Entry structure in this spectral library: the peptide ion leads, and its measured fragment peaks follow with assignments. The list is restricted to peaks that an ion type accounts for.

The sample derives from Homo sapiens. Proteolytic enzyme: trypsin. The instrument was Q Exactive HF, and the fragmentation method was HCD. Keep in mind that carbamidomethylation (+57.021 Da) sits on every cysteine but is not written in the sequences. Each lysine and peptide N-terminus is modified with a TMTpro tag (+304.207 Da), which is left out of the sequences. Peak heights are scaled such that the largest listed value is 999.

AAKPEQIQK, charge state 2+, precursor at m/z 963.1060
-----
305.215, 385 tag ion
348.257, 86 a1
376.251, 298 b1
447.289, 208 b2
451.320, 528 y1
504.347, 60 int(AK)
561.368, 47 y2-H2O
562.352, 73 y2-NH3
579.379, 341 y2
617.378, 79 b6++
673.919, 62 b7++
692.463, 193 y3
737.949, 50 b8++
739.965, 42 y7++
775.483, 79 y8++
803.498, 54 y4-NH3
820.522, 134 y4
851.597, 239 a3
879.593, 999 b3
954.098, 45 p-H2O++
954.596, 135 p-NH3++
1028.605, 46 y6-H2O
1029.597, 58 y6-NH3
1046.618, 990 y6
1105.689, 173 b5
1233.748, 225 b6
1346.831, 147 b7
1474.893, 155 b8
1478.920, 79 y7
1549.964, 72 y8
-----
Assignment confidence: 99%

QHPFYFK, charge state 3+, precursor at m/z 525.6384
-----
110.072, 518 immonium H
120.081, 120 immonium F
136.076, 98 immonium Y
217.134, 613 int(PF-CO)
235.119, 55 int(HP)
245.129, 334 int(PF)
283.144, 85 int(FY-CO)
285.670, 283 b2++
305.214, 136 tag ion
311.139, 23 int(FY)
334.196, 75 b3++
405.278, 166 a1
407.730, 101 b4++
408.192, 81 int(PFY)
433.273, 999 b1
451.320, 443 y1
489.263, 19 b5++
542.338, 402 a2
553.305, 13 b2-NH3
570.332, 784 b2
598.389, 489 y2
761.452, 377 y3
786.459, 14 a4
814.454, 18 b4
908.522, 122 y4
1005.575, 56 y5
-----
Assignment confidence: 99%

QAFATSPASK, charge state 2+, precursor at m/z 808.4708
-----
305.214, 255 tag ion
405.278, 176 a1
433.273, 715 b1
451.320, 322 y1
476.316, 90 a2
504.310, 459 b2
538.353, 330 y2
609.389, 53 y3
623.384, 168 a3
651.379, 484 b3
694.421, 73 a4
706.442, 999 y4
722.417, 431 b4
775.465, 29 y5-H2O
793.475, 410 y5
795.469, 46 a5
799.465, 48 p-H2O++
805.453, 63 b5-H2O
823.464, 311 b5
882.503, 60 a6
892.486, 168 b6-H2O
894.523, 263 y6
910.497, 293 b6
965.560, 247 y7
1078.587, 90 b8
1112.628, 141 y8
1165.623, 59 b9
1183.663, 163 y9
-----
Assignment confidence: 99%

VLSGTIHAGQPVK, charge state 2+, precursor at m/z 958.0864
-----
110.072, 48 immonium H
305.215, 161 tag ion
376.288, 147 a1
394.184, 46 int(HAGQ)
404.283, 445 b1
451.321, 559 y1
517.367, 224 b2
550.389, 49 y2
570.839, 32 b9++
604.400, 127 b3
634.868, 97 b10++
647.442, 999 y3
661.423, 61 b4
734.475, 50 a5
744.459, 62 b5-H2O
757.494, 35 y4-H2O
758.474, 60 y4-NH3
762.470, 283 b5
775.501, 43 y4
832.523, 321 y5
847.559, 57 a6
857.545, 118 b6-H2O
875.554, 324 b6
903.560, 290 y6
949.083, 96 p-H2O++
984.620, 82 a7
994.597, 45 b7-H2O
1012.613, 365 b7
1040.620, 295 y7
1055.661, 36 a8
1083.650, 190 b8
1140.672, 94 b9
1153.705, 56 y8
1240.733, 75 a10
1268.731, 354 b10
1311.773, 58 y10
1398.804, 92 y11
1464.855, 81 b12
1511.891, 118 y12
-----
Assignment confidence: 99%

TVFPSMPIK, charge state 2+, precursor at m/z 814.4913
-----
120.082, 67 immonium F
245.128, 37 int(FP)
305.214, 272 tag ion
378.268, 94 a1
406.262, 596 b1
451.320, 797 y1
477.335, 126 a2
487.320, 139 b2-H2O
505.330, 603 b2
564.405, 57 y2
624.403, 242 a3
652.399, 728 b3
661.457, 999 y3
749.454, 40 b4
792.502, 134 y4
808.489, 54 a5
818.472, 63 b5-H2O
836.484, 214 b5
879.529, 53 y5
939.530, 73 a6
949.513, 99 b6-H2O
967.520, 199 b6
976.583, 545 y6
1123.652, 162 y7
1177.664, 46 b8
-----
Assignment confidence: 99%

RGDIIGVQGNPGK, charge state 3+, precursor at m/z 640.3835
-----
101.072, 125 immonium Q
303.201, 442 y3++
305.215, 113 tag ion
317.186, 296 b3++
373.727, 60 b4++
451.321, 303 y1
458.781, 149 b6++
508.345, 418 y2
572.346, 124 b8++
600.855, 94 b9++
605.395, 999 y3
616.338, 65 b3-NH3
633.362, 172 b3
657.878, 98 b10++
719.438, 81 y4
729.424, 73 b4-NH3
746.448, 62 b4
776.461, 131 y5
899.525, 68 b6-NH3
900.532, 77 b6-NH3 iso1
916.557, 155 b6
917.560, 169 b6 iso1
987.633, 135 a7
988.633, 145 a7 iso1
1015.629, 99 b7
1314.745, 91 b10
-----
Assignment confidence: 99%